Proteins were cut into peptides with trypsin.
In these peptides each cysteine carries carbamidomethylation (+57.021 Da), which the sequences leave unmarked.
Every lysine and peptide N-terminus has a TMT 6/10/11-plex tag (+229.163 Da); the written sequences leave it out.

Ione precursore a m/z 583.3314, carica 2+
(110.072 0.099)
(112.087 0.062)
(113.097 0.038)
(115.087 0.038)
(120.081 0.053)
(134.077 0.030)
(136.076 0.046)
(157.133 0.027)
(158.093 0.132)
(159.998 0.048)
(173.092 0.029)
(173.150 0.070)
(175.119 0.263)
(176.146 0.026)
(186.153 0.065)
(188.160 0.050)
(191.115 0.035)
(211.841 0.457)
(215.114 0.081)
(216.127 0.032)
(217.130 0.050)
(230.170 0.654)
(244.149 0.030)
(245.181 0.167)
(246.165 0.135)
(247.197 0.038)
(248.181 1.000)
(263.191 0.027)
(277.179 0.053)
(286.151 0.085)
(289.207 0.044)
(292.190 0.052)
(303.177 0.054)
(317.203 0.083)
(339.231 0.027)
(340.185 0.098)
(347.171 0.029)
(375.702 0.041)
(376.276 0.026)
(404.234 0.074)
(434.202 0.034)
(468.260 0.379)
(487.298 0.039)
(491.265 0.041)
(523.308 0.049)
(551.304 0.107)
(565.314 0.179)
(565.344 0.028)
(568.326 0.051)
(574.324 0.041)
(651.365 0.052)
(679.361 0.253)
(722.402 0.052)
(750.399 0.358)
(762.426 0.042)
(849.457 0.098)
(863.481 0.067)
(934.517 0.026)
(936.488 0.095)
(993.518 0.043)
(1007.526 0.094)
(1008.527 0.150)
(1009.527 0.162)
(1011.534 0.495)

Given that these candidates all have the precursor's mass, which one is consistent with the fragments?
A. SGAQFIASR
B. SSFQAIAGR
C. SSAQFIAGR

B, peptide SSFQAIAGR. Totals of matched b and y ions: 3 for A, 12 for B and 9 for C.

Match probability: 0.99
Annotation: {"175.12": "y1+", "303.18": "y3+", "487.30": "y5+", "762.43": "y7+", "849.46": "y8+", "317.20": "b1+", "404.23": "b2+", "551.30": "b3+", "679.36": "b4+", "750.40": "b5+", "863.48": "b6+", "934.52": "b7+", "158.09": "y1-NH3+", "215.11": "y2-NH3+", "286.15": "y3-NH3+", "289.21": "a1+", "523.31": "a3+", "651.37": "a4+", "722.40": "a5+", "574.32": "precursor-H2O++", "347.17": "int FQA", "434.20": "int SFQA", "112.09": "immonium R-NH3", "120.08": "immonium F", "230.17": "tag ion"}